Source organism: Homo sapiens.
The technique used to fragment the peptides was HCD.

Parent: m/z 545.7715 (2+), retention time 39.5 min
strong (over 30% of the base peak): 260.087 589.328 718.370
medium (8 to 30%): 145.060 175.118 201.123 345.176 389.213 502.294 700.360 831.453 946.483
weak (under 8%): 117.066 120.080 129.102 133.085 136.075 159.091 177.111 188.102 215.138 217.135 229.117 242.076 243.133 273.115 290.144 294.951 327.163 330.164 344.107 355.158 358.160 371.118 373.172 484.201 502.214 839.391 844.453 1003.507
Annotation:
175.12 → y1
290.14 → y2
389.21 → y3
502.29 → y4
589.33 → y5
718.37 → y6
831.45 → y7
946.48 → y8
1003.51 → y9
145.06 → b2
260.09 → b3
373.17 → b4
502.21 → b5
273.12 → y2-NH3
700.36 → y6-H2O
242.08 → b3-H2O
355.16 → b4-H2O
484.20 → b5-H2O
117.07 → a2
345.18 → a4
201.12 → SL internal
215.14 → IE-CO internal
229.12 → DI internal
243.13 → IE internal
330.16 → IES internal
358.16 → DIE internal
Interpretation: SGDIESLVDR 99%
Formula: C44H75N13O19
Precursor error: -1.6 ppm
Source protein: Kinesin-like protein KIF1B (KIF1B, O60333)
Protein's organism: Homo sapiens
Observed mass: 1089.528 Da
Residues the ladder does not order: none